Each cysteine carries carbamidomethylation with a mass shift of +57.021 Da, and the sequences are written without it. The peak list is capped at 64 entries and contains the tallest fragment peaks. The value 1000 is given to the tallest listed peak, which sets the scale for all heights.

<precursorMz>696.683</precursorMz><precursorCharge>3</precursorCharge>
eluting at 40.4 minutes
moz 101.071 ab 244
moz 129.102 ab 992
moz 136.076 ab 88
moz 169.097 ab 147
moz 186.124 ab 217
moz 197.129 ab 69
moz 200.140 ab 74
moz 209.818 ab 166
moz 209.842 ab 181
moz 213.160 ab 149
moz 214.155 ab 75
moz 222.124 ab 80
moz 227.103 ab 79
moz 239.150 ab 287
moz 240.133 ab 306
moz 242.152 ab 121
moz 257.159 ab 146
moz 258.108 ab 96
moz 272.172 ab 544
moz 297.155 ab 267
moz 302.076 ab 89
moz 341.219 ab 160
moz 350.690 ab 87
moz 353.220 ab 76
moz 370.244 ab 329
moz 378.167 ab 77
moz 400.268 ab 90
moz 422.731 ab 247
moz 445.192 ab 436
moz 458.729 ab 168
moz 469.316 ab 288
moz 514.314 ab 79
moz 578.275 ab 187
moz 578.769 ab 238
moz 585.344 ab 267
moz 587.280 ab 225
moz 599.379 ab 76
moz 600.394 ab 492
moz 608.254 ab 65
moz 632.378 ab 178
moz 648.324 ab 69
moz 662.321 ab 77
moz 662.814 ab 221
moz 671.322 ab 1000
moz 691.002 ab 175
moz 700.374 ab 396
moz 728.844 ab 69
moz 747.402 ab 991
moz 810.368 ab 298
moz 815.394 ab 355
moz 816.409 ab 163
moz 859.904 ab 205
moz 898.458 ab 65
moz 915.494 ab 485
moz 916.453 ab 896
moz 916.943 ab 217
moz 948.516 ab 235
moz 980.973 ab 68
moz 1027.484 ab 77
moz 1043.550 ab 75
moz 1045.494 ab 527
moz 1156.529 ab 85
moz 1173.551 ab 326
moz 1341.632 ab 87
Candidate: KQIVYDPAQETDDANKPR - 0.99
Modifications: none
Chemical formula: C89H142N26O32
Calculated monoisotopic mass: 2087.0283 Da
Backbone bonds with an ion: 15 of 17
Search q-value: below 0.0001
Protein match: ABC transporter ATP-binding protein (BSQ49_01080, A0A3S6QM41)
Neutral mass: 2087.027 Da
Marked peaks: Imm-Q 101.071, Imm-Y 136.076, internal PA 169.097, internal IV 213.160, internal QI-CO 214.155, b2-H2O 239.150, b2-NH3 240.133, internal QI 242.152, b2 257.159, internal QE 258.108, y2 272.172, internal PAQ 297.155, internal QIV 341.219, y6(2+) 350.690, b3-NH3 353.220, b3 370.244, internal VYD 378.167, y3 400.268, b7(2+) 422.731, y8(2+) 458.729, b4 469.316, y4 514.314, y10-H2O(2+) 578.275, y10-NH3(2+) 578.769, y5 585.344, y10(2+) 587.280, b5 632.378, y12-H2O(2+) 662.321, y12-NH3(2+) 662.814, y12(2+) 671.322, precursor-NH3(3+) 691.002, y6 700.374, y13(2+) 728.844, b6 747.402, y14(2+) 810.368, y7 815.394, y15(2+) 859.904, b8-NH3 898.458, b8 915.494, y8 916.453, y9-H2O 1027.484, b9 1043.550, y9 1045.494, y10-NH3 1156.529, y10 1173.551, y12 1341.632

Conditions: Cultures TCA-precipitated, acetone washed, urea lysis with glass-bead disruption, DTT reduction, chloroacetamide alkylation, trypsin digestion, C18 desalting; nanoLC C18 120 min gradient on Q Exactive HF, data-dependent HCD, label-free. The sample: organism: Liquorilactobacillus hordei; strain: TMW 1.1822; material: whole culture cells; treatment: none (single culture); time: 10 hour; medium: water kefir medium. Peptides were produced with trypsin as the protease. For these measurements the instrument was Q Exactive HF and fragmentation was done by HCD.